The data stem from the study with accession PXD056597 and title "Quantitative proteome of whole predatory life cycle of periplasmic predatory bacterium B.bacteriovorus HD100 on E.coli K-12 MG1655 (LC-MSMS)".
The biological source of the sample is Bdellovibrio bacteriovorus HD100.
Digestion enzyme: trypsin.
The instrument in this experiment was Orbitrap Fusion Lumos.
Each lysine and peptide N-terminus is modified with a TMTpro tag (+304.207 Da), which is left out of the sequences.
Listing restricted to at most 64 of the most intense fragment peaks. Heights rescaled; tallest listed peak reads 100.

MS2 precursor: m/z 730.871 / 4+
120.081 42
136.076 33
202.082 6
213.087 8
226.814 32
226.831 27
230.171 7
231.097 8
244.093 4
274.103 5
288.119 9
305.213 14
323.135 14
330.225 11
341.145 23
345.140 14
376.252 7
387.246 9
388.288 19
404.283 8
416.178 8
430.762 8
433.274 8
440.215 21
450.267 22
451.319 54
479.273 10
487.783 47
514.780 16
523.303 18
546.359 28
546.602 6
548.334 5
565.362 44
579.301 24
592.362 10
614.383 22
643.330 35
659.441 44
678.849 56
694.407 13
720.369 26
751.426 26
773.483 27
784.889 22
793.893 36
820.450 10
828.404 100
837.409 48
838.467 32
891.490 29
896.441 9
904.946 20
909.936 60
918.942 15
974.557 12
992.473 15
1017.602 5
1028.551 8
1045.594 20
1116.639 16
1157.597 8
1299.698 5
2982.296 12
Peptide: VTSPMAHEQATESYFVSGENK
Match probability: 0.99
Mods: only the fixed ones; Theoretical neutral mass: 2919.4570 Da; Backbone bonds with an ion: 16 of 20; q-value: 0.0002; Organism: Bdellovibrio bacteriovorus; Observed mass: 2919.455 Da
Peak identities:
- y1, 451.319
- y2, 565.362
- y3, 694.407
- y4, 751.426
- b1, 404.283
- b3, 592.362
- b5, 820.450
- b6, 891.490
- b7, 1028.551
- b7++, 514.780
- b8, 1157.597
- b8++, 579.301
- b9++, 643.330
- b10++, 678.849
- b12++, 793.893
- b13++, 837.409
- b14++, 918.942
- b15++, 992.473
- y2-NH3, 548.334
- b11-H2O++, 720.369
- b12-H2O++, 784.889
- b13-H2O++, 828.404
- b14-H2O++, 909.936
- int. TE-H2O, 213.087
- int. TE, 231.097
- int. EN, 244.093
- int. SGE, 274.103
- imm(F), 120.081
- imm(Y), 136.076
- whole tag, 305.213